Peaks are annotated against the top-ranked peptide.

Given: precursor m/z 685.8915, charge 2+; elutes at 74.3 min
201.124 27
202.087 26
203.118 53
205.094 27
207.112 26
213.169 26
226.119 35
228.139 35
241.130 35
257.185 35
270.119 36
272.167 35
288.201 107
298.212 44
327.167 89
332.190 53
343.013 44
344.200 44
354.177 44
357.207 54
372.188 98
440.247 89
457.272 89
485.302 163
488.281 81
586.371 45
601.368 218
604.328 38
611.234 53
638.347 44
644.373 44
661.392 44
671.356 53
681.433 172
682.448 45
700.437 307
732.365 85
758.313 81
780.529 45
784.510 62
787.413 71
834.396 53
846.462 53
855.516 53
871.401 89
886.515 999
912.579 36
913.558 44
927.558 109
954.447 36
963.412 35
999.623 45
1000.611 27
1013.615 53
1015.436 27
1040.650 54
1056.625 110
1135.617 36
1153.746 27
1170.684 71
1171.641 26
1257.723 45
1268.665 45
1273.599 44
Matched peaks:
y2 288.20
y4 488.28
y5 601.37
y6 700.44
y7 886.52
y9 1056.63
y10 1170.68
b2 201.12
b4 372.19
b6 671.36
b4-H2O 354.18
Plausible peptides:
  LSNGIWVLAELR (very high)
Modifications: none; Molecular formula: C63H103N17O17; Explained intensity: 43%; Cleavages seen: 8 of 11; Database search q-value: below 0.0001

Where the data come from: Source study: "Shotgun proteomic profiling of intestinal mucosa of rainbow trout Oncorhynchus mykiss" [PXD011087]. The sample originates from Oncorhynchus mykiss. Experimental condition: material: posterior intestinal mucosa; treatment: Yersinia ruckeri biotype 2 (A7959-11) bath exposure; time: 3 days post exposure; extract: FASP tryptic digest. Proteolysis was carried out with trypsin. The spectra were recorded on TripleTOF 5600.